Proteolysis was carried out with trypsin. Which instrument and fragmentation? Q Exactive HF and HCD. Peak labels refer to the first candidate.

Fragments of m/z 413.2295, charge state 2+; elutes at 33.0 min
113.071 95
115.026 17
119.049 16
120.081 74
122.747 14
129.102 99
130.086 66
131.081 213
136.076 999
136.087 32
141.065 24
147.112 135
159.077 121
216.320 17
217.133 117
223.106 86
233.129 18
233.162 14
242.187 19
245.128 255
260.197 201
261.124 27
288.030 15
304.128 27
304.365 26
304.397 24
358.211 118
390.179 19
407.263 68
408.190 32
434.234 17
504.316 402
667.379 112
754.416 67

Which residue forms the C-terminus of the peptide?
The residue is lysine (K).

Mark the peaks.
147.112 y_1, 260.197 y_2, 407.263 y_3, 504.316 y_4, 667.379 y_5, 754.416 y_6, 159.077 b_2, 129.102 y_1-H2O, 130.086 y_1-NH3, 242.187 y_2-H2O, 141.065 b_2-H2O, 304.128 b_3-H2O, 131.081 a_2, 217.133 internal PF-CO, 233.129 internal YP-CO, 245.128 internal PF, 261.124 internal YP, 358.211 internal PFL, 408.190 internal YPF, 120.081 imm. F, 136.076 imm. Y

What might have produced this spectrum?
ASYPFLK
Conf.: 99%

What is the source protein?
Peridinin-chlorophyll a-binding protein (PCP, A0A2U8YM09), residues 229 to 235; number of other genes with the same peptide: 1.

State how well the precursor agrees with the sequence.
Error in ppm: +1.5 (calculated m/z 413.2289).

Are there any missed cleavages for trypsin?
No.